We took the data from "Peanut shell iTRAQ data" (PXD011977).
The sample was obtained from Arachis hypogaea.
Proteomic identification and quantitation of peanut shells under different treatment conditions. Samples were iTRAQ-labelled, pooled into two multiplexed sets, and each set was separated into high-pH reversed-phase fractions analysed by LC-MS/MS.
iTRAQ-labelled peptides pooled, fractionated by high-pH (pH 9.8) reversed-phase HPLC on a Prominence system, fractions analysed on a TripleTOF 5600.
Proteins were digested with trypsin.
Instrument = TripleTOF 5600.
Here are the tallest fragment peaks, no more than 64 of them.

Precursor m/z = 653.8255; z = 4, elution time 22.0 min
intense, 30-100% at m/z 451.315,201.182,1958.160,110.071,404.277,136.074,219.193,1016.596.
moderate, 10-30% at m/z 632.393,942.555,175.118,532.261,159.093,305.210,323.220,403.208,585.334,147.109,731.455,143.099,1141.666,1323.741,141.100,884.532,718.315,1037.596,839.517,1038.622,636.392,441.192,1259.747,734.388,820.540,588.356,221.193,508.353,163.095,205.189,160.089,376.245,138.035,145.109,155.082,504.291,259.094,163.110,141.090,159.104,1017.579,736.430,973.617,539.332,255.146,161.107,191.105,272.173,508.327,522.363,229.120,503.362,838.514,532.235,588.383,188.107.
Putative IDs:
1. [iTRAQ8plex]-K[iTRAQ8plex]M[Oxidation]PGMPGIDNDNWEMPR (favoured)
2. [iTRAQ8plex]-K[iTRAQ8plex]MPGM[Oxidation]PGIDNDNWEMPR (outside chance)
Observed mass: 2611.273 Da
Fragment matches for the leading candidate: y1 (175.118), y4 (532.261), Imm-W (159.093), cleaved tag (305.210), y3 (403.208), b5++ (585.334), b7 (1323.741), b2 (884.532), b4 (1038.622), y2-NH3 (255.146), y2 (272.173)